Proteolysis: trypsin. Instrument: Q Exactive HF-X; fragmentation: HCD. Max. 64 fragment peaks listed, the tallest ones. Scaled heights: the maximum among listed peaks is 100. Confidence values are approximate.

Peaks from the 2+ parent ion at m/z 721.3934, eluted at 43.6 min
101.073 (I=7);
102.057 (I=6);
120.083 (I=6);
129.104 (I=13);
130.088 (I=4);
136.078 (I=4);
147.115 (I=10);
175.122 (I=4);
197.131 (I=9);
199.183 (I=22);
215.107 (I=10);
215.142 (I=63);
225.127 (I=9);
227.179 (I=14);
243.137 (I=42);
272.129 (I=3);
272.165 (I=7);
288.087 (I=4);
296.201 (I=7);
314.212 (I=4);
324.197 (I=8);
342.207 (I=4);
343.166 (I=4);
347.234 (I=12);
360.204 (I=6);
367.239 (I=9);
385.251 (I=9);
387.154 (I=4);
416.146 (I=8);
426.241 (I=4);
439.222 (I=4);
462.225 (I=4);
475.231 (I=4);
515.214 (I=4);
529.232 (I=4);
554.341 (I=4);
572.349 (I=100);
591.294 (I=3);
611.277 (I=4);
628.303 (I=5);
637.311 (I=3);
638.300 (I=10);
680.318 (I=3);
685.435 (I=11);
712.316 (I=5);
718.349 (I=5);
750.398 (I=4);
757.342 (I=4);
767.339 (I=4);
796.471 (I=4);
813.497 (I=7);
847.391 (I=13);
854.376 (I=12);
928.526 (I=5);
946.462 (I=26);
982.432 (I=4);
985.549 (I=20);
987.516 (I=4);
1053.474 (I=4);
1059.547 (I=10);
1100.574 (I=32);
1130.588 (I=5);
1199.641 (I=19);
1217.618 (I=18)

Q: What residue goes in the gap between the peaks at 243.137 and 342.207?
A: The spacing comes out at 99.070. That corresponds to valine (V), residue mass 99.068.

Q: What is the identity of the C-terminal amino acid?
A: Lysine (K)

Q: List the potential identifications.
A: EIVDGDQIPQSLK
Certainty: 99%

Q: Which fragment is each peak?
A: 101.073 [immonium Q], 102.057 [a1], 129.104 [y1-H2O], 130.088 [y1-NH3], 147.115 [y1], 215.107 [internal-VD], 215.142 [a2], 225.127 [b2-H2O], 243.137 [b2], 272.129 [internal-VDG], 288.087 [internal-DGD], 314.212 [a3], 324.197 [b3-H2O], 342.207 [b3], 347.234 [y3], 387.154 [internal-VDGD], 416.146 [internal-DGDQ], 426.241 [internal-IPQS], 439.222 [b4-H2O], 554.341 [y5-H2O], 572.349 [y5], 611.277 [b6-H2O], 685.435 [y6], 757.342 [b7], 796.471 [y7-NH3], 813.497 [y7], 928.526 [y8], 985.549 [y9], 1100.574 [y10], 1199.641 [y11]

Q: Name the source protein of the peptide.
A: Peptidoglycan glycosyltransferase (CKN69_10375, A0A7Z8CZ41, Carnobacterium divergens), residues 87 to 99.

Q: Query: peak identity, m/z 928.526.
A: m/z 928.526 is identified as y8, representing the last 8 residues (DQIPQSLK), charge 1+.

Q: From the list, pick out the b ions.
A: b2, b3 and b7.

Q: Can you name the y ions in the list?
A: y1, y3, y5, y6, y7, y8, y9, y10 and y11.